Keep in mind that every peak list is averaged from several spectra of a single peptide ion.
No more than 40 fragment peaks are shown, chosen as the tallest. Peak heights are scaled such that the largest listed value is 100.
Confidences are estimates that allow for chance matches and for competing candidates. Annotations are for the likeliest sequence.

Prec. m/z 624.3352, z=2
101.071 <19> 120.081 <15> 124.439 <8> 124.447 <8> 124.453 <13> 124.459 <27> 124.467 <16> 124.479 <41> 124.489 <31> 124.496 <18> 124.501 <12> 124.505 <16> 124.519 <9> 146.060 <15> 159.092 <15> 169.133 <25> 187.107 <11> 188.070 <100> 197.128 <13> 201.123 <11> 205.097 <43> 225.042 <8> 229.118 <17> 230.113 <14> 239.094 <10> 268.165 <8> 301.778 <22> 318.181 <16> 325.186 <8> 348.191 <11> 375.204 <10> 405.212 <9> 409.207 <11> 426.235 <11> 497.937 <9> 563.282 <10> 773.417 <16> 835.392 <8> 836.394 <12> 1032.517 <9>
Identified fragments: 205.097 y1 +W, 318.181 y2 +I, 230.113 b2 +QT, 325.186 b3-H2O, 426.235 b4-H2O, 101.071 a1, 159.092 Imm-W
Peptide candidates:
* QTLTIGSTQIW 0.90
PTMs: none
Share of listed intensity explained: 18%
From protein: G/U mismatch-specific DNA glycosylase (mug, P0A9H1)
Protein's organism: Escherichia coli
Order not fixed by the main ion series: Q1-T2, L3-Q9

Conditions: This sample is of Escherichia coli origin. Fragmentation used: HCD.